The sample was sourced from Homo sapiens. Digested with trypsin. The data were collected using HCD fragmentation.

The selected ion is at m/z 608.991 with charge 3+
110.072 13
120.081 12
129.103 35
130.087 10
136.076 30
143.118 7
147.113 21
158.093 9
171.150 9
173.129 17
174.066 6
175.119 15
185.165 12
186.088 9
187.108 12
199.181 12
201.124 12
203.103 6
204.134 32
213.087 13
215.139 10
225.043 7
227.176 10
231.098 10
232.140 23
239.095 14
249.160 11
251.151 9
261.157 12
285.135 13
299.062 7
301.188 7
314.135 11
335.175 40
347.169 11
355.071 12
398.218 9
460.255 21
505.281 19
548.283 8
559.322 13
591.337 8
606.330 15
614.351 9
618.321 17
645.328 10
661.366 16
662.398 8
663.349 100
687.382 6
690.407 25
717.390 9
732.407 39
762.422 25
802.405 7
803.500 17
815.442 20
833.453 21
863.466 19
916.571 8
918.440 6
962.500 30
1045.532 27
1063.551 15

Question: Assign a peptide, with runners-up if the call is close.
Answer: {"YIRDIATETVGTGIMGK": "99%"}

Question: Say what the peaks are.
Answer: {"y1-H2O": 129.103, "y1-NH3": 130.087, "imm Y": 136.076, "y1": 147.113, "int TV-CO": 173.129, "y2-NH3": 187.108, "int TV": 201.124, "int TE-CO": 203.103, "y2": 204.134, "int TE-H2O": 213.087, "int TE": 231.098, "a2": 249.160, "y3": 335.175, "y5": 505.281, "b4": 548.283, "y6": 606.330, "b5": 661.366, "y7": 663.349, "b6": 732.407, "y8": 762.422, "b15-H2O++": 802.405, "b7-H2O": 815.442, "b7": 833.453, "y9": 863.466, "b8": 962.500, "b9-H2O": 1045.532, "b9": 1063.551}

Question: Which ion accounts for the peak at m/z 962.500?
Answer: That peak, m/z 962.500, is b8: the first 8 residues (YIRDIATE), charge 1+.